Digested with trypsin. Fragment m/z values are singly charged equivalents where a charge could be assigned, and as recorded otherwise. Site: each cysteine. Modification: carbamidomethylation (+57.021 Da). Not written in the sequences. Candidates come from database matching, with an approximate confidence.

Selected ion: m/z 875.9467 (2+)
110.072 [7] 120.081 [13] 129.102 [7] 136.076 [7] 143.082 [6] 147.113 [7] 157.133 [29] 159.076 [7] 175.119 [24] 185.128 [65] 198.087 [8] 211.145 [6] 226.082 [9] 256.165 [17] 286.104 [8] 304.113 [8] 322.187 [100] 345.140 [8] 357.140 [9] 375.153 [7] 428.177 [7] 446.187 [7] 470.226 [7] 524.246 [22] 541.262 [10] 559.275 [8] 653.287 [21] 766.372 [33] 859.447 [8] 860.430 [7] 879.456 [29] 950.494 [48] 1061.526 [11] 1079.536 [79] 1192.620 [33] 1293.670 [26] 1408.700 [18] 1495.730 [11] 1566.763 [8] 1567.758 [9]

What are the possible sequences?
IAASDTIEALLESDFR
Match confidence: confident

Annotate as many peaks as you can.
120.08: F immonium
143.08: internal AA
157.13: a2
159.08: internal AS
175.12: y1
185.13: b2
256.17: b3
286.10: internal SDT-H2O
304.11: internal SDT
322.19: y2
345.14: internal AASD
375.15: internal ASDT
524.25: y4
541.26: b6-H2O
559.28: b6
653.29: y5
766.37: y6
879.46: y7
950.49: y8
1061.53: y9-H2O
1079.54: y9
1192.62: y10
1293.67: y11
1408.70: y12
1495.73: y13
1566.76: y14
1567.76: y14 13C

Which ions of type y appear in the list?
y1, y2, y4, y5, y6, y7, y8, y9, y10, y11, y12, y13 and y14.

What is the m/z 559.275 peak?
The signal at m/z 559.275 corresponds to b6, namely the first 6 residues (IAASDT), charge 1+.

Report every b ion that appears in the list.
b2, b3 and b6.